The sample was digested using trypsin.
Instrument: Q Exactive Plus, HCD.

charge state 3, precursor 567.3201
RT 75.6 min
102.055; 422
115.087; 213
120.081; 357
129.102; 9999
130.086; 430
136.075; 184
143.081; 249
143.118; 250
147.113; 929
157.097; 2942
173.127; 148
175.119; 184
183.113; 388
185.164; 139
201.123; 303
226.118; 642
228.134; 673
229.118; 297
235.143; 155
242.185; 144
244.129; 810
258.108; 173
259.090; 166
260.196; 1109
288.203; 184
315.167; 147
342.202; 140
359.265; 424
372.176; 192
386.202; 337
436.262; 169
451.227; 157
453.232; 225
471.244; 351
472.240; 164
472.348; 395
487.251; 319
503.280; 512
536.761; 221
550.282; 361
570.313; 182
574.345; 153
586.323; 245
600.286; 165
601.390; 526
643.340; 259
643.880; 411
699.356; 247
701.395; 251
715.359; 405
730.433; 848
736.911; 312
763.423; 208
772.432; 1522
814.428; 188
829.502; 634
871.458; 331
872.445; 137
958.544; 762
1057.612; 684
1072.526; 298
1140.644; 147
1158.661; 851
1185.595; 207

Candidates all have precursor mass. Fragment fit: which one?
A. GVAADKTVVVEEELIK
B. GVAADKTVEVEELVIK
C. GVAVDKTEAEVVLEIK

B, namely GVAADKTVEVEELVIK.

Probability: 0.99
Peak labels:
ion	m/z
y1	147.113
y2	260.196
y3	359.265
y4	472.348
y5	601.390
y6	730.433
y7	829.502
y8	958.544
y9	1057.612
y10	1158.661
y11^2	643.880
y12^2	701.395
y13^2	736.911
y14^2	772.432
b2	157.097
b3	228.134
b7	643.340
b9	871.458
b11^2	550.282
y1-NH3	130.086
y2-H2O	242.185
y10-H2O	1140.644
y14-H2O^2	763.423
a2	129.102
int(AA-CO)	115.087
int(AA)	143.081
int(TV-CO)	173.127
int(TV-H2O)	183.113
int(TV)	201.123
int(VE)	229.118
int(DK)	244.129
int(AAD)	258.108
int(EE)	259.090
int(ADK)	315.167
int(ELV)	342.202
int(EEL)	372.176
int(AADK)	386.202
int(VEEL)	471.244
immonium E	102.055